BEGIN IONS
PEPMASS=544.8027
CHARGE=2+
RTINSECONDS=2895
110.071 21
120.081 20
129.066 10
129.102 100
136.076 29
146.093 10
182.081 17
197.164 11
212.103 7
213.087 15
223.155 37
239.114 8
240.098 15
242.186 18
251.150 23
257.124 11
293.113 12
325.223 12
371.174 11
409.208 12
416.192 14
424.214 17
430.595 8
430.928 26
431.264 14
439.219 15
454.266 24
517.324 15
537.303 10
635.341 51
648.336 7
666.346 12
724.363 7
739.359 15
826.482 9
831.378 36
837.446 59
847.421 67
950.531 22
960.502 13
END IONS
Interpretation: KLPDPVKEY 99%
Modifications: none
Molecular formula: C51H81N11O15
Calculated mass: 1087.5914 Da
Precursor error: -0.5 ppm
Matched intensity: 37%
Bond coverage: 5 of 8
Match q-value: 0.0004
Species: Homo sapiens
Precursor neutral mass: 1087.591 Da
Fragment assignments:
mz,ion
847.421,y7
635.341,y5
136.076,immonium Y
454.266,b4
242.186,b2
424.214,y7^2
182.081,y1
439.219,y3
960.502,y8
293.113,y2-18
666.346,internal PDPVKE
409.208,internal PDPV
325.223,internal PVK
537.303,internal PDPVK

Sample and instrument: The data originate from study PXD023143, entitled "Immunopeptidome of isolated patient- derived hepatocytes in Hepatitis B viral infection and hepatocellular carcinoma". Material from Homo sapiens was analysed. Recorded for this sample: extract: HLA-I bound peptides (immunoprecipitation). No digest: the peptides were measured without adding a protease. How were the spectra acquired? On Orbitrap Fusion Lumos, using HCD.